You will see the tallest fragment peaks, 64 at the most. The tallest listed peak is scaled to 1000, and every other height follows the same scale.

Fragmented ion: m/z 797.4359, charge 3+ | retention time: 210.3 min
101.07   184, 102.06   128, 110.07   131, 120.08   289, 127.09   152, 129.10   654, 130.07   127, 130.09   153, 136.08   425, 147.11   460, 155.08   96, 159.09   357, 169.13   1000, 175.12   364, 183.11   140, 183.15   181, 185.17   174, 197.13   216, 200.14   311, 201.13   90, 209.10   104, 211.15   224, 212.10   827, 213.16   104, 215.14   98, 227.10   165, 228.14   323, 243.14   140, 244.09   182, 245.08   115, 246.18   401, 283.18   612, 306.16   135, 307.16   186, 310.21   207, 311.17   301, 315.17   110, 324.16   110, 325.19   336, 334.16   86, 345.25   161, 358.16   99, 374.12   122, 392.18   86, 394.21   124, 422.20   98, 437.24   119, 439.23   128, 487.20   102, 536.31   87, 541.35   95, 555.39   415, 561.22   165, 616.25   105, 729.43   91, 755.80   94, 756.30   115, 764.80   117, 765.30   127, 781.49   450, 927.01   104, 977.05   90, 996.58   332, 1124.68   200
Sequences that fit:
#1 GGPVQVLEDEELKSQPEPLVVK	0.99
Molecular formula: C106H176N26O36
Precursor mass error: +4.9 ppm
Intensity explained: 48%
Bond coverage: 11 of 21
Neutral mass: 2389.286 Da
Assignments: 101.07 immonium Q, 102.06 immonium E, 129.10 y1-H2O, 130.09 y1-NH3, 147.11 y1, 212.10 b3, 246.18 y2, 283.18 a4, 310.21 int PLV, 311.17 b4, 324.16 int PEP, 325.19 int PVQ, 345.25 y3, 358.16 int LED, 374.12 int EDE, 422.20 b5-NH3, 437.24 int PEPL, 439.23 b5, 487.20 int LEDE, 536.31 int PEPLV, 555.39 y5, 781.49 y7, 927.01 y16^2+, 996.58 y9, 1124.68 y10

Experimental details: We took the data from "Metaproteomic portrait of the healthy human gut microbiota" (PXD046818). Sample conditions: organism: human gut metagenome; material: feces; clinical group: healthy. enzyme=trypsin. The instrument was orbitrap, and the fragmentation method was HCD.